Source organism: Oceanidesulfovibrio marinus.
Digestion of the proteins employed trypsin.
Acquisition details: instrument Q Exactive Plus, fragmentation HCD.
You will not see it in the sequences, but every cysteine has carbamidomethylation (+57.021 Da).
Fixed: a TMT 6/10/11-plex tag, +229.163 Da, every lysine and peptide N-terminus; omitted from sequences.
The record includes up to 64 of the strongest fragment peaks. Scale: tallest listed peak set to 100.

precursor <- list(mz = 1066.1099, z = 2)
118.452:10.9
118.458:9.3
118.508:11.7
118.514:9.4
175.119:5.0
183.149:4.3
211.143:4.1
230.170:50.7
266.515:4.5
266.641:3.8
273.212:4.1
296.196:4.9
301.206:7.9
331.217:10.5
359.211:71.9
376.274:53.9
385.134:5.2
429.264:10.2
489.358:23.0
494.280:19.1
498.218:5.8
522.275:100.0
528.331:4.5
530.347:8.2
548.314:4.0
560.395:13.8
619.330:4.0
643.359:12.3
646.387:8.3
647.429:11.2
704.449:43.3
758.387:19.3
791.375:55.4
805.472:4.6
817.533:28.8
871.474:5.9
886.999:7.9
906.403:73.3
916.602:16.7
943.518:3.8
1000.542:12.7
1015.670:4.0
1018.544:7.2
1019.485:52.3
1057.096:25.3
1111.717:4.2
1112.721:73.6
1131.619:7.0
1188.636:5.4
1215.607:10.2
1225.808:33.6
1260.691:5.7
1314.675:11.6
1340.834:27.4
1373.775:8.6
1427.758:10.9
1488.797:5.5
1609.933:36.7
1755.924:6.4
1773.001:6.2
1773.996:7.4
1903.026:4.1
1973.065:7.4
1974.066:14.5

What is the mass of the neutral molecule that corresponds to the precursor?
The neutral mass is 2130.205 Da, from (m/z − 1.00728) × 2.

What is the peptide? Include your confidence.
1. EYPGDDIPVVLGSALK: 99%

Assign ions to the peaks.
  183.149 IP-CO internal
  211.143 IP internal
  230.170 tag ion
  296.196 PVV internal
  331.217 a_1
  359.211 b_1
  376.274 y_1
  385.134 PGDD internal
  489.358 y_2
  494.280 a_2
  498.218 PGDDI internal
  522.275 b_2
  560.395 y_3
  619.330 b_3
  647.429 y_4
  704.449 y_5
  791.375 b_5
  805.472 y_14^2
  817.533 y_6
  886.999 y_15^2
  906.403 b_6
  916.602 y_7
  1015.670 y_8
  1019.485 b_7
  1057.096 parent-H2O^2
  1112.721 y_9
  1215.607 b_9
  1225.808 y_10
  1314.675 b_10
  1340.834 y_11
  1427.758 b_11
  1609.933 y_14
  1755.924 b_15
  1773.001 y_15
  1773.996 y_15 iso1